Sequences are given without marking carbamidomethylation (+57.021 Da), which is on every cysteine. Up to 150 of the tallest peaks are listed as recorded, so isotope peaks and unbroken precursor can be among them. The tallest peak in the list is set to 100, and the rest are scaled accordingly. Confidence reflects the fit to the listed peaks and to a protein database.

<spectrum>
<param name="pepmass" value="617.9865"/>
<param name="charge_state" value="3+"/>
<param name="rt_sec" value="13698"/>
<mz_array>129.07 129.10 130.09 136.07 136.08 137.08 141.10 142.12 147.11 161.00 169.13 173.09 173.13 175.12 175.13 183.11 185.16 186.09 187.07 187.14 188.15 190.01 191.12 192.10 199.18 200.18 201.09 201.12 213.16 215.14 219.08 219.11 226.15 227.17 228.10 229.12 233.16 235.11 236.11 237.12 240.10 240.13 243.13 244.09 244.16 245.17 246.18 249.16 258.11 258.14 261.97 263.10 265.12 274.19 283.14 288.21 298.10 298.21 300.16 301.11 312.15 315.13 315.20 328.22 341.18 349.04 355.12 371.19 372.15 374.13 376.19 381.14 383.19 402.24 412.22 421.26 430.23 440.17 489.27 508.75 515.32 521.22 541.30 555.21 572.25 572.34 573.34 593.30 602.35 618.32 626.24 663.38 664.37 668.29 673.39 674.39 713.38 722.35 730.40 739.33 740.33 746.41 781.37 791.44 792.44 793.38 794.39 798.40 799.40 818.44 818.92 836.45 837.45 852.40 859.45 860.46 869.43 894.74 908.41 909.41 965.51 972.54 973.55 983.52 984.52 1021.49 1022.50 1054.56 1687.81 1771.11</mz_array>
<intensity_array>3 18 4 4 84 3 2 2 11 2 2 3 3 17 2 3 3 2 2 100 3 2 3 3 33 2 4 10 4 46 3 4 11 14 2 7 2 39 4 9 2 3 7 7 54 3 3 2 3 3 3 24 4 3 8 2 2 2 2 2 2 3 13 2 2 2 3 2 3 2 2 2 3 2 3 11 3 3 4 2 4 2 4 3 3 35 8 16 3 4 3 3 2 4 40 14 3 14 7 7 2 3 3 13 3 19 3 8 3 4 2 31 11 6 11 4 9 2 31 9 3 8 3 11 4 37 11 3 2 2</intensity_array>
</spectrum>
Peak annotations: 147.11 = y1 +K, 244.16 = y2 +P, 315.20 = y3 +A, 515.32 = y5 +SL, 572.34 = y6 +G, 673.39 = y7 +T, 836.45 = y8 +Y, 983.52 = y9 +F, 1054.56 = y10 +A, 227.17 = b2 +II, 298.21 = b3 +A, 541.30 = b5 +NE, 798.40 = b8 +GAE, 869.43 = b9 +A, 129.10 = y1-H2O, 130.09 = y1-NH3, 226.15 = y2-H2O, 249.16 = y5-H2O 2+, 818.44 = y8-H2O, 965.51 = y9-H2O, 781.37 = b8-NH3, 199.18 = a2, 240.10 = internal EGA-H2O, 240.13 = internal GSL-H2O, 258.11 = internal EGA, 258.14 = internal GSL, 301.11 = internal NEG, 315.13 = internal ANE, 372.15 = internal ANEG, 136.08 = imm Y, 137.08 = imm Y iso1, 200.18 = a2 iso1, 245.17 = y2 iso1, 573.34 = y6 iso1, 674.39 = y7 iso1, 799.40 = b8 iso1, 837.45 = y8 iso1, 984.52 = y9 iso1
Interpretation: IIANEGAEAFYTGSLAPK, 0.99
PTMs: none
Elemental formula: C84H130N20O27
Theoretical neutral mass: 1850.9414 Da
Precursor mass error: -2.0 ppm
Explained intensity: 42%
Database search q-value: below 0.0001
Protein: Gamma-glutamyltransferase (TRIADDRAFT_59244, B3S594)
Measured neutral mass: 1850.938 Da

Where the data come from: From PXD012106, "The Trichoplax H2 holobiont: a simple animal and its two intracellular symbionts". Derived from Trichoplax sp. H2. For digestion, trypsin was used. Spectra from Q Exactive, fragmentation method HCD.